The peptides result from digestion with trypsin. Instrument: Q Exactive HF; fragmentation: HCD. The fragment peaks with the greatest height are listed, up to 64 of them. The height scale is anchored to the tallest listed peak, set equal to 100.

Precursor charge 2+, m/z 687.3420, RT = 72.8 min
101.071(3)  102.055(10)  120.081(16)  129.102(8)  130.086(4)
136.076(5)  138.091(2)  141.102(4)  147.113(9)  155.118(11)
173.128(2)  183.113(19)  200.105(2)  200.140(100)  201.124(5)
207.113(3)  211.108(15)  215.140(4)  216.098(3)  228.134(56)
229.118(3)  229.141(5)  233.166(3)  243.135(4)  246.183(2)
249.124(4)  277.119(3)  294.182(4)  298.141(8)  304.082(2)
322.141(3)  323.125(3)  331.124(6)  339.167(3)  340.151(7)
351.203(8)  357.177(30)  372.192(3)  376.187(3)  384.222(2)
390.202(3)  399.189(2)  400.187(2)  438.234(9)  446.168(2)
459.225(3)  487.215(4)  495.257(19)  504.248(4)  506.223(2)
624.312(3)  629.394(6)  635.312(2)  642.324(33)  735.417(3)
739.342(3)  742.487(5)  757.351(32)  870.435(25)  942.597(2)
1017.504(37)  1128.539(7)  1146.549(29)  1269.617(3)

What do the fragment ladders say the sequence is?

The precursor m/z of 687.3420 at charge 2+ translates to a neutral mass of 1372.669 Da.

The y ladder begins at 19.018 (water plus a proton) and is read from the C-terminus:
y1 147.113: +128.095 = K
y2 294.182: +147.069 = F
y3 351.203: +57.021 = G
y4 438.234: +87.031 = S
y5 495.257: +57.023 = G
y6 642.324: +147.067 = F
y7 757.351: +115.027 = D
y8 870.435: +113.084 = L/I
y9 1017.504: +147.069 = F
y10 1146.549: +129.045 = E
Mass difference, last y ion to MH+: 227.13 = a gap that fits A + R, or L/I + N, or Q + V (order open)

b series, reading in from the N-terminus, initial value a proton (1.007):
b2 228.134: +227.127 = a gap that fits A + R, or L/I + N, or Q + V (order open)
b3 357.177: +129.043 = E
b4 504.248: +147.071 = F

Sequence with mass gaps: (227.127 Da)EFLDFGSGFK. Any L could be I.

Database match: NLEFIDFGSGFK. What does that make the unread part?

Gap 227.127 -> NL (227.127)
Total: 1372.666 Da calculated, 1372.669 Da from the precursor.

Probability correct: 0.99
Assignments: 147.11 -> y1, 294.18 -> y2, 351.20 -> y3, 438.23 -> y4, 495.26 -> y5, 642.32 -> y6, 757.35 -> y7, 870.44 -> y8, 1017.50 -> y9, 1146.55 -> y10, 228.13 -> b2, 357.18 -> b3, 504.25 -> b4, 129.10 -> y1-H2O, 130.09 -> y1-NH3, 624.31 -> y6-H2O, 739.34 -> y7-H2O, 1128.54 -> y10-H2O, 211.11 -> b2-NH3, 339.17 -> b3-H2O, 340.15 -> b3-NH3, 487.22 -> b4-NH3, 200.14 -> a2, 201.12 -> ID-CO internal, 215.14 -> LE-CO internal, 229.12 -> ID internal, 243.14 -> LE internal, 249.12 -> EF-CO internal, 277.12 -> EF internal, 372.19 -> LEF-H2O internal, 376.19 -> FID internal, 390.20 -> LEF internal, 102.06 -> imm. E, 120.08 -> imm. F
Another precursor seems to contribute: TNDLAGDGTTTATVLAQAIVK, charge 3, m/z 687.37; its peaks: 216.10 -> b2, 246.18 -> y2, 331.12 -> b3, 629.39 -> y6, 742.49 -> y7, 942.60 -> y9